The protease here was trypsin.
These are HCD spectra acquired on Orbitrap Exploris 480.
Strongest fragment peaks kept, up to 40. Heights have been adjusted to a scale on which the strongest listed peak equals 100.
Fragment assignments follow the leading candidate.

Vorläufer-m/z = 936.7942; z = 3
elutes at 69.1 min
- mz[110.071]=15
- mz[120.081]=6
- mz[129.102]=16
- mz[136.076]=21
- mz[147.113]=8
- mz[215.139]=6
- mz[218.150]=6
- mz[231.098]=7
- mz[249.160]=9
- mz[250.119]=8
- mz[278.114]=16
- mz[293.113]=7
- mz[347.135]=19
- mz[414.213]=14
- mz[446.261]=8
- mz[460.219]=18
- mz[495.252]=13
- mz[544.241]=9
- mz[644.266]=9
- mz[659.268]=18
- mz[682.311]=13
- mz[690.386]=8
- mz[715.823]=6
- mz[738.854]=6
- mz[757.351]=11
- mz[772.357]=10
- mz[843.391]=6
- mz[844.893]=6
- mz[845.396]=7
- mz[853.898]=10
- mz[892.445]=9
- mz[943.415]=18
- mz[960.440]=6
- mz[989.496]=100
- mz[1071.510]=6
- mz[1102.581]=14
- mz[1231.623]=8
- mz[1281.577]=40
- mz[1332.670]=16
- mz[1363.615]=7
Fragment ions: 147.113 y1, 218.150 y2, 446.261 y4, 690.386 y6, 892.445 y8, 989.496 y9, 495.252 y9²⁺, 1102.581 y10, 1231.623 y11, 1332.670 y12, 414.213 b3, 644.266 b5, 757.351 b6, 943.415 b8, 1071.510 b9, 1363.615 b11, 682.311 b11²⁺, 738.854 b12²⁺, 853.898 b14²⁺, 129.102 y1-H2O, 844.893 b14-H2O²⁺, 249.160 a2, 215.139 internal IT, 231.098 internal TE, 293.113 internal YE, 544.241 internal PSDML, 659.268 internal PSDMLD, 110.071 Imm-H, 136.076 Imm-Y, 845.396 b14-H2O²⁺ M+1
Putative IDs:
1. IYHDDLGEKYEITEIPSDMLDLAK: 99%
Mass error: +1.2 ppm
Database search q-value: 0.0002
Observed mass: 2807.361 Da